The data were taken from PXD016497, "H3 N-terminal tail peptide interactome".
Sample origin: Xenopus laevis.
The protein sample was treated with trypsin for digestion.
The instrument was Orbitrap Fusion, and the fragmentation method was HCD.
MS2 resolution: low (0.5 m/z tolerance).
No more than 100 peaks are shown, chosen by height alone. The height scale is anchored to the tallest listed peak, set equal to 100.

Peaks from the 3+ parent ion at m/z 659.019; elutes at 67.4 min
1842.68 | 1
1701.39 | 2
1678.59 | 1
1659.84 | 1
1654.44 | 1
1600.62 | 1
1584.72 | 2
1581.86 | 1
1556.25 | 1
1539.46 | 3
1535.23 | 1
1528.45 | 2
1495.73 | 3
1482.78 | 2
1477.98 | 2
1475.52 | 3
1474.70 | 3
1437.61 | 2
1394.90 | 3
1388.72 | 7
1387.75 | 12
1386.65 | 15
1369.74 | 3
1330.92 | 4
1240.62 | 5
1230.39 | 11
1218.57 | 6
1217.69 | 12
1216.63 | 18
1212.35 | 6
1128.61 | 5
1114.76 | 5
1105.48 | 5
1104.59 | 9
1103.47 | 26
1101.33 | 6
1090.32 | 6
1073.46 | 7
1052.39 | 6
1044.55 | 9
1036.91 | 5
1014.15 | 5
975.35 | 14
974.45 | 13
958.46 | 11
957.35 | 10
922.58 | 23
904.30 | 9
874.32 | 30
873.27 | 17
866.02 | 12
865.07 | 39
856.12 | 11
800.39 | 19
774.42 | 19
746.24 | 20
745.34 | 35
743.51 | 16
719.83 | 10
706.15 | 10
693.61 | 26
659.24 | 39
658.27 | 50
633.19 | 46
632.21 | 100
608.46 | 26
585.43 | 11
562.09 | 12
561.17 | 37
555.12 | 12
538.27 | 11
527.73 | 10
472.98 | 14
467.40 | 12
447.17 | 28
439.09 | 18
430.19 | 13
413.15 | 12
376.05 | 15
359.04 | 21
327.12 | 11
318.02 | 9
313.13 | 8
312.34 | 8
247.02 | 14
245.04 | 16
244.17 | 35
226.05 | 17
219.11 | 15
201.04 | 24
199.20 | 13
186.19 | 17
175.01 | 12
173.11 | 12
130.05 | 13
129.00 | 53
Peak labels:
774.42 → y6
873.27 → y7 +V
974.45 → y8 +T
1103.47 → y9 +E
1216.63 → y10 +L
1386.65 → y12 +GL
743.51 → y13²⁺ +V
800.39 → y14²⁺ +N
865.07 → y15²⁺ +E
922.58 → y16²⁺ +D
247.02 → b2 +MD
376.05 → b3 +E
129.00 → y1-H2O
1369.74 → y12-NH3
856.12 → y15-H2O²⁺
472.98 → b4-NH3
219.11 → a2
561.17 → a5
1104.59 → y9+i
1217.69 → y10+i
1387.75 → y12+i
Shortlist:
  MDENVGLLETVEELKKK | 0.99
Modifications: none
Formula: C85H147N21O30S
Theoretical neutral mass: 1974.0343 Da
From protein: Myosin-9 (myh9.S, A0A1L8GGP5)
Location: 1373-1389
Stretches of unproven order: G6-L7, E12-K17